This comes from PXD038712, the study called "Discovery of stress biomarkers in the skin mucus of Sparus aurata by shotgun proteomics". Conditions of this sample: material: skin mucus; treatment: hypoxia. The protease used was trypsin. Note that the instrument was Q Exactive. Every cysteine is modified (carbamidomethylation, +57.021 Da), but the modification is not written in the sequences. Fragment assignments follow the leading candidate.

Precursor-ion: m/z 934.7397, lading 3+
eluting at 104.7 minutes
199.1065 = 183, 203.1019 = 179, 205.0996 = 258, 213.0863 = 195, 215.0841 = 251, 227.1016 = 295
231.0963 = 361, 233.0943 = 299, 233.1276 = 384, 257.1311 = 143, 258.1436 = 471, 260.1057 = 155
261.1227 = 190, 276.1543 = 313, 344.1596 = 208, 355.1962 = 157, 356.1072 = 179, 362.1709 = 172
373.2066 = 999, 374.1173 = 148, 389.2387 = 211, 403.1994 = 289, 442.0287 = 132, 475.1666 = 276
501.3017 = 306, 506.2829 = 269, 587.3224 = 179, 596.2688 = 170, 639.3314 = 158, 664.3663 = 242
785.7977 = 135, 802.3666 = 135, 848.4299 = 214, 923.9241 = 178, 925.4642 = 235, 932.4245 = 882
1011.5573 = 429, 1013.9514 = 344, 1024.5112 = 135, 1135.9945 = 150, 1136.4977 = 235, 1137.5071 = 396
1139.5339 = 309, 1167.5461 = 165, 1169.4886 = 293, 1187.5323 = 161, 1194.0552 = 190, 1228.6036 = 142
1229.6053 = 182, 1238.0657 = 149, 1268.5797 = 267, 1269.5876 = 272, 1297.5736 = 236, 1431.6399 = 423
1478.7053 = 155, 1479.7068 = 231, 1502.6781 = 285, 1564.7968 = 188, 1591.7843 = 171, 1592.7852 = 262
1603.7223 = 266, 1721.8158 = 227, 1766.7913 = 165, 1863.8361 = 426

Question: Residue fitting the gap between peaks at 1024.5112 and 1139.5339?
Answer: The residue matching the gap of 115.0227 is aspartate (D), residue mass 115.0269.

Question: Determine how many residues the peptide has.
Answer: 23 residues long.

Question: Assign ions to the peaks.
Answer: {"199.1065": "internal PE-CO", "203.1019": "internal TE-CO", "205.0996": "internal MT-CO", "213.0863": "internal TE-H2O", "215.0841": "internal MT-H2O", "227.1016": "internal PE", "231.0963": "internal TE", "233.0943": "internal MT", "233.1276": "internal YP-CO", "258.1436": "y(2)-H2O", "260.1057": "internal CV", "261.1227": "internal YP", "276.1543": "y(2)", "344.1596": "internal PYT-H2O", "355.1962": "y(3)-H2O", "356.1072": "internal EED-H2O", "362.1709": "internal PYT", "373.2066": "y(3)", "374.1173": "internal EED", "403.1994": "b(4)", "475.1666": "internal TEED", "501.3017": "y(4)", "596.2688": "internal PYTAY", "664.3663": "y(5)", "802.3666": "y(13)++", "932.4245": "y(15)++", "1013.9514": "y(16)++", "1024.5112": "y(8)", "1135.9945": "y(18)++", "1136.4977": "y(18)++ M+1", "1139.5339": "y(9)", "1268.5797": "y(10)", "1269.5876": "y(10) M+1", "1431.6399": "y(11)", "1502.6781": "y(12)", "1603.7223": "y(13)", "1766.7913": "y(14)", "1863.8361": "y(15)"}

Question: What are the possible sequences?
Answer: GLMTEEDYPYTAYEDTCVYKPEK [secure, 99%]
Further peaks fit a co-eluting peptide: ATMQNLNDRLASYLEK, 2+, precursor 933.97. Ions: y(3) 389.2387, y(5) 639.3314, b(11) 1228.6036, b(13) 1478.7053, b(14) 1591.7843